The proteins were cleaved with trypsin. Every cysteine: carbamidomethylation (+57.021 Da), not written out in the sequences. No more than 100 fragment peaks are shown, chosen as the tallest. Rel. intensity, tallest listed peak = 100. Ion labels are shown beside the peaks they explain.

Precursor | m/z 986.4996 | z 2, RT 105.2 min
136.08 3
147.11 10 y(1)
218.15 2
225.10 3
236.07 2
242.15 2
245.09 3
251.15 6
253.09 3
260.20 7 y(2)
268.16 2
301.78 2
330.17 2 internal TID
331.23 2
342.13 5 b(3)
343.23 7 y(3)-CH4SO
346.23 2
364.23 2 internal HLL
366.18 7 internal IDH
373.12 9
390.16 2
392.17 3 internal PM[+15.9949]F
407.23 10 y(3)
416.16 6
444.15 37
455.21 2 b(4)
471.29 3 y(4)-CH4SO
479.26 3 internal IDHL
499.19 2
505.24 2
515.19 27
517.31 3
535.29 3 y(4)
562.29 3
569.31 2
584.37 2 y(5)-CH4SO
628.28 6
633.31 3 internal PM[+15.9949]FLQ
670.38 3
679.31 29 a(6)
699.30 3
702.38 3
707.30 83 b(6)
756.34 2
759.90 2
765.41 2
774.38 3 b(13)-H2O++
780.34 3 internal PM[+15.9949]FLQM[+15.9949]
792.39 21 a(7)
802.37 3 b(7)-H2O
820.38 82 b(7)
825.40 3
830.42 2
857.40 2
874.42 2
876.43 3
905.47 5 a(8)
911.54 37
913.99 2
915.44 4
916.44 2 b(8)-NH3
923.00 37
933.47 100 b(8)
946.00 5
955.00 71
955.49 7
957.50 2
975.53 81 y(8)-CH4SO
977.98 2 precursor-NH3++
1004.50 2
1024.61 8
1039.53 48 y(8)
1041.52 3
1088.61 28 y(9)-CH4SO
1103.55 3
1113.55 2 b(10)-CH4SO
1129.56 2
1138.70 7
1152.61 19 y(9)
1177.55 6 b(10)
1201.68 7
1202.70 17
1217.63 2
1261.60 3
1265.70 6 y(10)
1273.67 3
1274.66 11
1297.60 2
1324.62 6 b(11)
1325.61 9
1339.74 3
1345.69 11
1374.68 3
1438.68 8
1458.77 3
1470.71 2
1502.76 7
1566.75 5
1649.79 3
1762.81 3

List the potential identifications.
{"[-17.0265]-QETIDHLLPM[+15.9949]FLQM[+15.9949]LK": "99%"}

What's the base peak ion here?
m/z 933.47 corresponds to b(8), i.e. the first 8 residues (QETIDHLL), charge 1+.

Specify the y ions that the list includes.
y1, y2, y3, y4, y8, y9 and y10.